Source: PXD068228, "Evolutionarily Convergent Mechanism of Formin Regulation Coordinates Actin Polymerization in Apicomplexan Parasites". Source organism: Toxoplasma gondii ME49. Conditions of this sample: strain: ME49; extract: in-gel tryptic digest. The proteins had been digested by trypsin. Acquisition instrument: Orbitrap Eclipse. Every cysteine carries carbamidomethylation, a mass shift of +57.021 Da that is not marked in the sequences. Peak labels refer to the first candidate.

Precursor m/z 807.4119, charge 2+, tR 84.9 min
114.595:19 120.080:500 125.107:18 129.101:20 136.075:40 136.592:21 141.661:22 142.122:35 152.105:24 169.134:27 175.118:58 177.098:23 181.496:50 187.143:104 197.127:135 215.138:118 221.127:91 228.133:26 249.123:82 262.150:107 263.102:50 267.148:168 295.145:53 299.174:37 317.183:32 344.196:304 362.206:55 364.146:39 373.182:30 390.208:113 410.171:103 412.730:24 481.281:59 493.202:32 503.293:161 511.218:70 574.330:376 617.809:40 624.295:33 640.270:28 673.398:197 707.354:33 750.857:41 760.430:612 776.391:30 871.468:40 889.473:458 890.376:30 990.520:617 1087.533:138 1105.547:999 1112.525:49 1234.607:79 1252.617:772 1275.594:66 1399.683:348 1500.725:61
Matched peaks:
  1105.547 y10
  1252.617 y11
  990.520 y9
  760.430 y7
  120.080 imm(F)
  889.473 y8
  574.330 y5
  1399.683 y12
  344.196 b3-18
  673.398 y6
  267.148 int. FF-28
  503.293 y4
  1087.533 y10-18
  197.127 b2-18
  215.138 b2
  390.208 y3
  262.150 y2
  187.143 a2
  410.171 int. FFD
  221.127 int. TF-28
  249.123 int. TF
  1234.607 y11-18
  511.218 int. TFFD
  1500.725 y13
  175.118 y1
  362.206 b3
  295.145 int. FF
  263.102 int. FD
  617.809 y11-18^2
  871.468 y8-18
  373.182 y3-17
Best candidate: LTFFDTESVALQSR, probability 0.99
Modified residues: none
Molecular formula: C72H112N18O24
Mass error: -0.3 ppm
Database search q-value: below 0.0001
Protein: Transmembrane protein (TGME49_247410, A0A125YRP2)
Organism: Toxoplasma gondii
Order not fixed by the main ion series: none